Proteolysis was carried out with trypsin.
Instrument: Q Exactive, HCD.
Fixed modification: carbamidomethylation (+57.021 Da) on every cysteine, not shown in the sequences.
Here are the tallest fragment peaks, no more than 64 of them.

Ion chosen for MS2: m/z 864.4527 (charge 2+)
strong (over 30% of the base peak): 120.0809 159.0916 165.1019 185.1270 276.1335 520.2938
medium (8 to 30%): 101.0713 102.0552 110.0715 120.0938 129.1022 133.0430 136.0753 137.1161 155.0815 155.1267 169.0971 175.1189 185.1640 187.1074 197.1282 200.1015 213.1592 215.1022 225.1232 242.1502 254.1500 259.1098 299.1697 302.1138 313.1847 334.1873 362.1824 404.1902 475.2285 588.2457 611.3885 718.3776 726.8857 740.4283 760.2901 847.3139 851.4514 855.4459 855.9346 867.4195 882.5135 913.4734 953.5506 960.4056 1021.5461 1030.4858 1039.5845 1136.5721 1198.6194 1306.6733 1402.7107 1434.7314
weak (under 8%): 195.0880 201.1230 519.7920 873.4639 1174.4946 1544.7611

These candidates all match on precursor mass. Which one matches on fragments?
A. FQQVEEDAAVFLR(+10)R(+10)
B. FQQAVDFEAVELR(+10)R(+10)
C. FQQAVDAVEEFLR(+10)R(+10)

C, which is FQQAVDAVEEFLR(+10)R(+10). Matching b and y ions: 5 for A, 7 for B and 9 for C.

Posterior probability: 99%
Interpreted peaks: 185.1270 = y1, 611.3885 = y4, 740.4283 = y5, 1039.5845 = y8, 520.2938 = y8 2+, 726.8857 = y12 2+, 276.1335 = b2, 404.1902 = b3, 475.2285 = b4, 851.4514 = y6-H2O, 718.3776 = y12-NH3 2+, 259.1098 = b2-NH3, 855.4459 = prec-H2O 2+, 855.9346 = prec-NH3 2+, 187.1074 = int(VD-CO), 200.1015 = int(QA), 215.1022 = int(VD), 299.1697 = int(QAV), 101.0713 = immonium Q, 102.0552 = immonium E, 120.0809 = immonium F